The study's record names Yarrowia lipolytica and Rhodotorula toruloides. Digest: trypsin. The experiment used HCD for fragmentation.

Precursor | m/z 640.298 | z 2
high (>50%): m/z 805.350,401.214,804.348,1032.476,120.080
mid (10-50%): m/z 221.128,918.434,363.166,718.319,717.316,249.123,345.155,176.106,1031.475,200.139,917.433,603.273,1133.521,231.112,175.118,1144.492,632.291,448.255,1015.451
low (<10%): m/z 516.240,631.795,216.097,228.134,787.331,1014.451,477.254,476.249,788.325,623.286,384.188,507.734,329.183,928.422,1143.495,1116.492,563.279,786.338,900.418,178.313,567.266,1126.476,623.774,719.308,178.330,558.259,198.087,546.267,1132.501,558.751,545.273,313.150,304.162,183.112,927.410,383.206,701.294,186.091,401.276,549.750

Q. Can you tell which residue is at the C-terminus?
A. R, arginine.

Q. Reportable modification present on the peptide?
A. No reportable modification.

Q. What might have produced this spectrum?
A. FTNLSNSDPER
Confidence in the match: 99%

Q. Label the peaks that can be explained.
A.
m/z 120.080: imm F
m/z 175.118: y1
m/z 198.087: int. TN-H2O
m/z 200.139: int. NL-CO
m/z 216.097: int. TN
m/z 221.128: a2
m/z 228.134: int. NL
m/z 231.112: b2-H2O
m/z 249.123: b2
m/z 304.162: y2
m/z 329.183: int. TNL
m/z 345.155: b3-H2O
m/z 363.166: b3
m/z 383.206: y3-H2O
m/z 384.188: y3-NH3
m/z 401.214: y3
m/z 448.255: a4
m/z 476.249: b4
m/z 516.240: y4
m/z 545.273: b5-H2O
m/z 563.279: b5
m/z 603.273: y5
m/z 717.316: y6
m/z 786.338: y7-H2O
m/z 804.348: y7
m/z 917.433: y8
m/z 1014.451: y9-NH3
m/z 1031.475: y9